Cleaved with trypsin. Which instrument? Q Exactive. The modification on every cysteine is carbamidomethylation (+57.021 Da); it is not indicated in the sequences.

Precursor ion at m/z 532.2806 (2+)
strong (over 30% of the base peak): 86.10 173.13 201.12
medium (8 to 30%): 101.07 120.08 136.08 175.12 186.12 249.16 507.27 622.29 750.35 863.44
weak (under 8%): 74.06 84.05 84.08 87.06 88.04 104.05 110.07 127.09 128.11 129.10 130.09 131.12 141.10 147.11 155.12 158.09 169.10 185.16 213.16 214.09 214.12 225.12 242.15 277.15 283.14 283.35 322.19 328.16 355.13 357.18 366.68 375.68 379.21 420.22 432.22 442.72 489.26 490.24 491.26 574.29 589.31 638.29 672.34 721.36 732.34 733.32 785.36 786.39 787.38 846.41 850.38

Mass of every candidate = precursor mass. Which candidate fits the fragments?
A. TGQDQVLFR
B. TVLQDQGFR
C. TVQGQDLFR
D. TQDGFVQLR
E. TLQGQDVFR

Candidate B: TVLQDQGFR.

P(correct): 0.99
Fragment annotation:
74.06 → a1
84.05 → imm(Q-NH3)
86.10 → imm(L/I)
88.04 → imm(D)
101.07 → imm(Q)
120.08 → imm(F)
158.09 → y1-NH3
173.13 → a2
175.12 → y1
185.16 → int(VL-CO)
201.12 → b2
213.16 → int(VL)
242.15 → int(LQ)
322.19 → y2
357.18 → int(LQD)
366.68 → y6-H2O++
375.68 → y6++
379.21 → y3
432.22 → y7++
489.26 → y4-H2O
490.24 → y4-NH3
507.27 → y4
622.29 → y5
732.34 → y6-H2O
733.32 → y6-NH3
750.35 → y6
846.41 → y7-NH3
863.44 → y7